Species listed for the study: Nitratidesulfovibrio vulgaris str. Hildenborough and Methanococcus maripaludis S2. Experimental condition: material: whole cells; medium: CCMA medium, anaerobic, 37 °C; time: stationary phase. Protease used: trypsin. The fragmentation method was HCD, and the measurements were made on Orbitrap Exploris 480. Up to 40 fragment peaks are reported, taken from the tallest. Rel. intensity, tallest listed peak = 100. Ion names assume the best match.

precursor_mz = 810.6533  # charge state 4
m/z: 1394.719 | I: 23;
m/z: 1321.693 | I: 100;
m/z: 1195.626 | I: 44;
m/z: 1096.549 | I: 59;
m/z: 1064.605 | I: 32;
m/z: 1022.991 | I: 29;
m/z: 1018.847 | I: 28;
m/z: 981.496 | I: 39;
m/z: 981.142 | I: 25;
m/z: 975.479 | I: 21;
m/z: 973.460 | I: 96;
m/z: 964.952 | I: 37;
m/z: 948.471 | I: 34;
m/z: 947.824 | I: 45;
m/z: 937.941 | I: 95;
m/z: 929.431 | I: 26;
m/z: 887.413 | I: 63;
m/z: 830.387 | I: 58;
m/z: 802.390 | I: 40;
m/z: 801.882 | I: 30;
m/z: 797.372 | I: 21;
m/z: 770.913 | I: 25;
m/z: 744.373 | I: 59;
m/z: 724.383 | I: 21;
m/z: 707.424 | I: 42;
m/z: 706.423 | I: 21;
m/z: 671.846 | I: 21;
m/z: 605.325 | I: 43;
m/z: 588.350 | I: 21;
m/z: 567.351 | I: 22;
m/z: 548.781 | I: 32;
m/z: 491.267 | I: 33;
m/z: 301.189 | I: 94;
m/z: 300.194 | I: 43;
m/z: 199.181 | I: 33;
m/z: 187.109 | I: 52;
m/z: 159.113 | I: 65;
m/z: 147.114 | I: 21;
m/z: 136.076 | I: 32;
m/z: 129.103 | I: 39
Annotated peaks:
* 567.351 = y4
* 491.267 = y8++
* 605.325 = y10++ +ID
* 744.373 = y12++ +YD
* 801.882 = y13++ +D
* 830.387 = y14++ +G
* 887.413 = y15++ +N
* 937.941 = y16++ +T
* 973.460 = y17++ +A
* 1022.991 = y18++ +V
* 187.109 = b2 +SV
* 300.194 = b3 +L
* 1096.549 = b11
* 548.781 = b11++
* 1195.626 = b12 +V
* 929.431 = y16-NH3++
* 964.952 = y17-NH3++
* 159.113 = a2
* 136.076 = immonium Y
* 802.390 = y13++ iso1
Interpretation: SVLVGMGHSVEVVATNGDYDIDAEVDRHVR (fairly high, 90%)
Modifications: none
Elemental formula: C137H219N41O48S
Share of listed intensity explained: 58%
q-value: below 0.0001